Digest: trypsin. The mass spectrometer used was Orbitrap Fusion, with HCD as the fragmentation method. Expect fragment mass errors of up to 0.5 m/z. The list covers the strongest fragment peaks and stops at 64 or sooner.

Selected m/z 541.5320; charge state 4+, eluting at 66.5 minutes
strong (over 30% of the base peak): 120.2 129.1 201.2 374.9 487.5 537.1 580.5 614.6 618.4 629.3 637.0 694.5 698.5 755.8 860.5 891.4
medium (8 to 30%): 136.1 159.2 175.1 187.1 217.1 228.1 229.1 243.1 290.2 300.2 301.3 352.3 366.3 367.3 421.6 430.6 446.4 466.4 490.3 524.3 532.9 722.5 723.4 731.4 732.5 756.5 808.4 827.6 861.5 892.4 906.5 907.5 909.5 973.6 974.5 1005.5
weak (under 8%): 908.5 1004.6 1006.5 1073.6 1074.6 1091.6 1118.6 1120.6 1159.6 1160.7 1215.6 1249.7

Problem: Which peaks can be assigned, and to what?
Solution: 580.5 -> y10^2 | 487.5 -> y8^2 | 694.5 -> y12^2 | 120.2 -> imm(F) | 891.4 -> b7 | 860.5 -> y7 | 629.3 -> b5 | 637.0 -> y11^2 | 618.4 -> y5 | 175.1 -> y1 | 490.3 -> y4 | 366.3 -> y6^2 | 731.4 -> y6 | 973.6 -> y8 | 187.1 -> a2 | 352.3 -> b3 | 136.1 -> imm(Y) | 892.4 -> b7+i | 446.4 -> b7^2 | 861.5 -> y7+i | 466.4 -> b4 | 732.5 -> y6+i | 290.2 -> y2 | 974.5 -> y8+i | 906.5 -> y15^2 | 1073.6 -> b9-H2O | 1159.6 -> y10 | 1074.6 -> b9-H2O+i | 1160.7 -> y10+i | 1091.6 -> b9 | 1004.6 -> b8

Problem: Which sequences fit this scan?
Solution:
- TLHNYFDLSVIELKAEDR - 99%

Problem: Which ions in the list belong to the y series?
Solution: y1, y2, y4, y5, y6, y7, y8, y10, y11, y12 and y15.

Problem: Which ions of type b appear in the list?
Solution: b3, b4, b5, b7, b8 and b9.